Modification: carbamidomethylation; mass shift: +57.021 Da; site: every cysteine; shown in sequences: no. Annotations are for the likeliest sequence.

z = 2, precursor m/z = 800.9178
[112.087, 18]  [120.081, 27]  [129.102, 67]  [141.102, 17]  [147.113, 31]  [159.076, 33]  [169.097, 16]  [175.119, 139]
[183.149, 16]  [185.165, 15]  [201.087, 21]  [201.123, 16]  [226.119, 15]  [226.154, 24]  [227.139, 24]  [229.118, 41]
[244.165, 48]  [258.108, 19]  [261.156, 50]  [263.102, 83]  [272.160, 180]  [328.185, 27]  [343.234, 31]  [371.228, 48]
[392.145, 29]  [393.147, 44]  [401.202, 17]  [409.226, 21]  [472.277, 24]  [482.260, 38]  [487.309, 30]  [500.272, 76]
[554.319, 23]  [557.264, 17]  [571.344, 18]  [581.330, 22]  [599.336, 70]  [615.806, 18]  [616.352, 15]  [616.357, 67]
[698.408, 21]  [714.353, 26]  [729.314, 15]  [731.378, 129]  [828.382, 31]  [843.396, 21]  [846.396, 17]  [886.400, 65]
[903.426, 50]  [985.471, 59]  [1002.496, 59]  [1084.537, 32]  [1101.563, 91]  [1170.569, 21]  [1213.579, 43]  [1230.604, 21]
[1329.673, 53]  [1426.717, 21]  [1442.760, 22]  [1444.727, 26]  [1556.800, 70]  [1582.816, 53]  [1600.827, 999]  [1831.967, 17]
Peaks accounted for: 175.12 is y1 +R, 487.31 is y4 +VGR, 616.35 is y5 +E, 731.38 is y6 +D, 903.43 is y8 +GD, 1002.50 is y9 +V, 1101.56 is y10 +V, 1230.60 is y11 +E, 615.81 is y11 2+, 1329.67 is y12 +V, 1442.76 is y13 +L, 159.08 is b2 +TG, 272.16 is b3 +L, 371.23 is b4 +V, 500.27 is b5 +E, 599.34 is b6 +V, 698.41 is b7 +V, 1426.72 is b14, 714.35 is y6-NH3, 886.40 is y8-NH3, 1084.54 is y10-NH3, 482.26 is b5-H2O, 581.33 is b6-H2O, 244.17 is a3, 343.23 is a4, 472.28 is a5, 571.34 is a6, 1600.83 is prec, 201.12 is internal VE-CO, 229.12 is internal VE, 328.19 is internal VEV, 112.09 is imm. R-NH3
Sequence: TGLVEVVGDDEVGRR
Match confidence: secure
Modified residues: none
Molecular formula: C66H113N21O25
Theoretical neutral mass: 1599.8216 Da
Mass error: -0.4 ppm
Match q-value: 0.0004
Neutral mass: 1599.821 Da

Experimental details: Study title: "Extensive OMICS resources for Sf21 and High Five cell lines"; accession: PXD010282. The study's record names Spodoptera frugiperda and Trichoplusia ni. Sample conditions: strain: Sf21; material: cells; extract: tryptic peptides, high pH reversed-phase prefractionated; method: MaxQuant Andromeda peak list, HCD FTMS. Proteins were proteolysed with trypsin. Fragment peaks have been charge-reduced to 1+ wherever their charge could be determined.